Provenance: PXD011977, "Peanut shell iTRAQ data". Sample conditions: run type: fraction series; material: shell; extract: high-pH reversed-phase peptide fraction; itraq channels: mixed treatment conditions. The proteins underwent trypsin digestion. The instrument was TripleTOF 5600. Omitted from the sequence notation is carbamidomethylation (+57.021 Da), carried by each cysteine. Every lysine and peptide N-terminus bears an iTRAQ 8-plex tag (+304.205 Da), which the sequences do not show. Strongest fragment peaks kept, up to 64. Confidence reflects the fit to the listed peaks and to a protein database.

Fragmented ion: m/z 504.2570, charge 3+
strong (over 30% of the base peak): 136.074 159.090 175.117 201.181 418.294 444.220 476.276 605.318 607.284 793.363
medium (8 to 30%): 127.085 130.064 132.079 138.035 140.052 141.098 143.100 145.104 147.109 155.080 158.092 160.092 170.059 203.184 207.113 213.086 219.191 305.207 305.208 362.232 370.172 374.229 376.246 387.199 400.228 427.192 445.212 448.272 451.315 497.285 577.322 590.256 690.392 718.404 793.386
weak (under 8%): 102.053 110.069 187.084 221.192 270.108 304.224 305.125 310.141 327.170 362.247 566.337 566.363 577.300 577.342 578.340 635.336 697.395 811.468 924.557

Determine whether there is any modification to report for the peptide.
No modification to report.

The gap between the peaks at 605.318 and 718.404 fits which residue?
Delta = 113.086; match: leucine or isoleucine (L/I) (residue mass 113.084).

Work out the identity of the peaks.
[(175.12, "y1 +R"), (387.20, "y3 +PD"), (444.22, "y4 +G"), (607.28, "y5 +Y"), (793.36, "y6 +W"), (362.23, "b1 +G"), (476.28, "b2 +N"), (605.32, "b3 +E"), (718.40, "b4 +L"), (158.09, "y1-NH3"), (370.17, "y3-NH3"), (427.19, "y4-NH3"), (590.26, "y5-NH3"), (445.21, "y7-NH3²⁺"), (577.32, "a3"), (155.08, "internal GP"), (213.09, "internal PD"), (270.11, "internal GPD"), (136.07, "immonium Y"), (159.09, "immonium W")]

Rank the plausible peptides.
GNELWYGPDR
Confidence in the match: 0.99

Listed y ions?
y1, y3, y4, y5 and y6.

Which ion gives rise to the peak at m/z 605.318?
mz=605.318; ion=b3; description=the first 3 residues (GNE), charge 1+

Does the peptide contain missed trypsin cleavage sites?
Zero.